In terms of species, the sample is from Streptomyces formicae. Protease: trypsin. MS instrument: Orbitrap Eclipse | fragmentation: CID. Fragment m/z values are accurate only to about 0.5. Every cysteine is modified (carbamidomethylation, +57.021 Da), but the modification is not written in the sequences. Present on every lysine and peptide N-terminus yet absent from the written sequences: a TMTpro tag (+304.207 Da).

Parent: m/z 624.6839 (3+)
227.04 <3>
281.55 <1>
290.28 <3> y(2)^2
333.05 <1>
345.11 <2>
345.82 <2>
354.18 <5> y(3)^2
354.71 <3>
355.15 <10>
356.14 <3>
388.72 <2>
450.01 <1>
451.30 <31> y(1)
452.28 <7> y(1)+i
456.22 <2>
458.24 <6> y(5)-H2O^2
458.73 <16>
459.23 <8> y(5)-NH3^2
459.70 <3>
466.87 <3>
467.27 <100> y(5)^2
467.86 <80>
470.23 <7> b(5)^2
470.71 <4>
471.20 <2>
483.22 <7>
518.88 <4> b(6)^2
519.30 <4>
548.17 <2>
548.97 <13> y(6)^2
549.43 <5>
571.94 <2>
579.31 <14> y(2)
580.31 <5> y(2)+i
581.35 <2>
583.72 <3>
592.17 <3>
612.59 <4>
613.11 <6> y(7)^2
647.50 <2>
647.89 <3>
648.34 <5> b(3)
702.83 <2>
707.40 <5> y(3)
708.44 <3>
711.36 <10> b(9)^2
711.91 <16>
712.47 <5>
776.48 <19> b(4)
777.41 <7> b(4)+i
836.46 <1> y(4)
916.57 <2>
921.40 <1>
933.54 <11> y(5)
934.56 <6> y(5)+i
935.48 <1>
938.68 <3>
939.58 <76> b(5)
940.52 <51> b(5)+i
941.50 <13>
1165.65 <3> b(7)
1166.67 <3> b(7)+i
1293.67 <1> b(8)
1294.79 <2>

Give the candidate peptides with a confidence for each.
1) LTEQYPEQQK 0.99

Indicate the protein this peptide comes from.
NADH-quinone oxidoreductase subunit I (nuoI, A0A291QE48), residues 55 to 64.